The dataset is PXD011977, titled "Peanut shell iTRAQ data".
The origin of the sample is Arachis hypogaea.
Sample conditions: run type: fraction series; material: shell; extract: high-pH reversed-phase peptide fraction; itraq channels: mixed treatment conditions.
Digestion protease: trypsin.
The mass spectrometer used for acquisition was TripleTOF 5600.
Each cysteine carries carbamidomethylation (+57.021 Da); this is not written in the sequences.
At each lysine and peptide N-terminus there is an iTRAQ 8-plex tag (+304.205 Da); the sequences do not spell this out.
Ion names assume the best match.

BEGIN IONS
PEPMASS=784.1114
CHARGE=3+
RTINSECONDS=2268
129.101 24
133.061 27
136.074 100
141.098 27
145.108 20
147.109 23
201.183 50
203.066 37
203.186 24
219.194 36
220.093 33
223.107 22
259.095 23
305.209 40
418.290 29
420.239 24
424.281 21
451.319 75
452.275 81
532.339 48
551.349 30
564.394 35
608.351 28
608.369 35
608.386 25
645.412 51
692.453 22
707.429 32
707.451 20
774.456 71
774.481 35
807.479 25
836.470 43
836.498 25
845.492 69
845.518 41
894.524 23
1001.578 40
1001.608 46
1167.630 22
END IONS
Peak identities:
* 451.319 = y1 +K
* 564.394 = y2 +I
* 692.453 = y4 +GA
* 418.290 = b1 +L
* 532.339 = b2 +N
* 645.412 = b3 +L
* 774.456 = b4 +E
* 845.492 = b5 +A
* 1001.578 = b7 +VG
* 305.209 = whole tag
First choice: LNLEAVGVELDSNGAIK (prob. 99%)
Monoisotopic mass: 2349.3365 Da; Share of listed intensity explained: 32%; Cleavages seen: 9 of 16; Measured neutral mass: 2349.312 Da; Residues the ladder does not order: V6-G7, V8-N13, G14-A15